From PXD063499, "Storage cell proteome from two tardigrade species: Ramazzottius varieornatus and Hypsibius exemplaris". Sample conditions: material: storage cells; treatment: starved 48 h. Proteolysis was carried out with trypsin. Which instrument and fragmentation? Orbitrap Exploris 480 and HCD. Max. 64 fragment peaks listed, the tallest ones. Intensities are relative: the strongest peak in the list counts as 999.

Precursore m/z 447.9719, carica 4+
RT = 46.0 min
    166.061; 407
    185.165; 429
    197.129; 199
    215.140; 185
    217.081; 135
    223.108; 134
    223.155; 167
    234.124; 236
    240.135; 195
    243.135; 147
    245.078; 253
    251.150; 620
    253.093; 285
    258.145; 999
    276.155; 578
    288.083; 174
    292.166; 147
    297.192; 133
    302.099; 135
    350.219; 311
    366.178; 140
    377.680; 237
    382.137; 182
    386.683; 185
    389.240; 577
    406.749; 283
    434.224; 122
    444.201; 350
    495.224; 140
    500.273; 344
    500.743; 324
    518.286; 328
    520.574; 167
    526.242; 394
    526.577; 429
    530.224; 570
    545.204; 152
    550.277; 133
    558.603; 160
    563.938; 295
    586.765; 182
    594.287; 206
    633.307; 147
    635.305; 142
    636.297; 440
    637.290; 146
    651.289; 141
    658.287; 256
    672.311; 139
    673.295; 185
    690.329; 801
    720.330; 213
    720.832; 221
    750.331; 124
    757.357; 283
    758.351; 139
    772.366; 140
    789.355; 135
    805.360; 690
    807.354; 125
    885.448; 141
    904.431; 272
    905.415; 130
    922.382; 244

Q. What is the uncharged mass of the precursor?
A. It comes to 1787.858 Da, via (m/z − 1.00728) × 4.

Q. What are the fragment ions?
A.
276.155: y2+
389.240: y3+
518.286: y4+
633.307: y5+
690.329: y6+
805.360: y7+
904.431: y8+
720.330: y12++
526.242: y13+++
563.938: y14+++
350.219: b3+
594.287: b5+
757.357: b6+
885.448: b7+
550.277: b9++
636.297: b11++
258.145: y2-H2O+
500.273: y4-H2O+
672.311: y6-H2O+
673.295: y6-NH3+
444.201: y8-NH3++
434.224: b7-H2O++
185.165: a2+
215.140: internal-EL-CO
217.081: internal-DE-CO
223.155: internal-IH-CO
243.135: internal-EL
245.078: internal-DE
251.150: internal-IH
253.093: internal-HD
288.083: internal-N[Deamidated]GD
292.166: internal-YK
302.099: internal-GDE
366.178: internal-IHD
382.137: internal-HDE
495.224: internal-IHDE
545.204: internal-HDEY
526.577: y13+++ M+1
720.832: y12++ M+1

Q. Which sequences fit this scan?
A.
  VIHDEYKVN[Deamidated]GDELEK, 99%

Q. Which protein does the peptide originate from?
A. Secretory-abundant heat soluble protein 1 (SAHS1, J7MFT5, Ramazzottius varieornatus), residues 136 to 150.